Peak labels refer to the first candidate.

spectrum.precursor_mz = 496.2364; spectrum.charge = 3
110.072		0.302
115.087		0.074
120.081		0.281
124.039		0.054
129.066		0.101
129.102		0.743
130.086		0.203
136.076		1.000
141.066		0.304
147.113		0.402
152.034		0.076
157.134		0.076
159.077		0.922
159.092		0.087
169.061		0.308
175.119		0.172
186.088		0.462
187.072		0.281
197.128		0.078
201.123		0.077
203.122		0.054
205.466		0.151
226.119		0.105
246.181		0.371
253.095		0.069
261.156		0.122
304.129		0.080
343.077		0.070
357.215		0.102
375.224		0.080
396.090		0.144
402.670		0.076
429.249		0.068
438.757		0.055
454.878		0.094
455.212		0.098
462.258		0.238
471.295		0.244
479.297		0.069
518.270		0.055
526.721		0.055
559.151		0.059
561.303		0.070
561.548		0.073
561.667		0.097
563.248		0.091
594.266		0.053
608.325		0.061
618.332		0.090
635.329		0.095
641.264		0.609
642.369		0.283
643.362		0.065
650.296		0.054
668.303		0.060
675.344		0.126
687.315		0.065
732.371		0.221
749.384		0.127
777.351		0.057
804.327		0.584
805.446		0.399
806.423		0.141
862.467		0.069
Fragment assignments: {"147.113": "y1 +K", "246.181": "y2 +V", "375.224": "y3 +E", "561.303": "y4 +W", "618.332": "y5 +G", "675.344": "y6 +G", "732.371": "y7 +G", "594.266": "y12++", "687.315": "y14++ +AD", "668.303": "b7", "129.102": "y1-H2O", "130.086": "y1-NH3", "357.215": "y3-H2O", "563.248": "b6-H2O", "650.296": "b7-H2O", "157.134": "a2", "110.072": "immonium H", "159.092": "immonium W"}
Likeliest peptide: LADHGSSSGGGWEVK
Match probability: 0.99
Next best: none in contention
Elemental formula: C63H95N19O23 | Mass error: +1.7 ppm | Matched intensity: 27% | Cleavages seen: 10 of 14 | From protein: Isoform 5 of RNA-binding protein 10 (RBM10, P98175-5) | Position in protein: 33-47 | Protein's organism: Homo sapiens | Observed mass: 1485.687 Da | Residues whose order the peaks leave open: A2-D3, H4-S7

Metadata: The sample was sourced from Homo sapiens. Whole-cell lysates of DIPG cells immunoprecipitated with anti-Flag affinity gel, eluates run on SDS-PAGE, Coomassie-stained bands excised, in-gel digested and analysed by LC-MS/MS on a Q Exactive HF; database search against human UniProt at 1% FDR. The sample: material: anti-Flag immunoprecipitate from whole-cell lysate; extract: Flag affinity pull-down, SDS-PAGE gel bands. The proteins underwent trypsin digestion. Peptides were fragmented with HCD and the spectra were recorded on Q Exactive HF.